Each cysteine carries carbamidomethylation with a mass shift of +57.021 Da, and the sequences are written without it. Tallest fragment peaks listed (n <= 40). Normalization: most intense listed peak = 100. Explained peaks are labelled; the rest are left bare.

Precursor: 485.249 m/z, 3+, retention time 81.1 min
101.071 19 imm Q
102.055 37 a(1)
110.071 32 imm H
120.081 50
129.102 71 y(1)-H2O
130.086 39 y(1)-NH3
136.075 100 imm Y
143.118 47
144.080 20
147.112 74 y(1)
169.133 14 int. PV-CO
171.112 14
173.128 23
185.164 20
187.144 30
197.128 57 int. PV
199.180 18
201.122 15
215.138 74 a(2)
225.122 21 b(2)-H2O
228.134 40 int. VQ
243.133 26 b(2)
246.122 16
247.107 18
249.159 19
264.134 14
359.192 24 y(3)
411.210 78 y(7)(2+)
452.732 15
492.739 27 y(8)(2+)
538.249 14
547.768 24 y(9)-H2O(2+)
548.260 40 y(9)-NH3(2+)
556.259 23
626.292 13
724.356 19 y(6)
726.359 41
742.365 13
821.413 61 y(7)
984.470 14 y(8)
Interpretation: ELVQYPVEHPDK (prob. 99%)
Formula: C66H100N16O21
Share of listed intensity explained: 68%
Bonds covered: 6 of 11
From protein: Transitional endoplasmic reticulum ATPase (VCP, P55072)
Protein positions: 491-502
Measured neutral mass: 1452.725 Da

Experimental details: In terms of species, the sample is from Homo sapiens. Conditions of this sample: material: colorectal tissue, microdissected cells (FFPE); clinical group: normal mucosa. The data were collected using HCD fragmentation.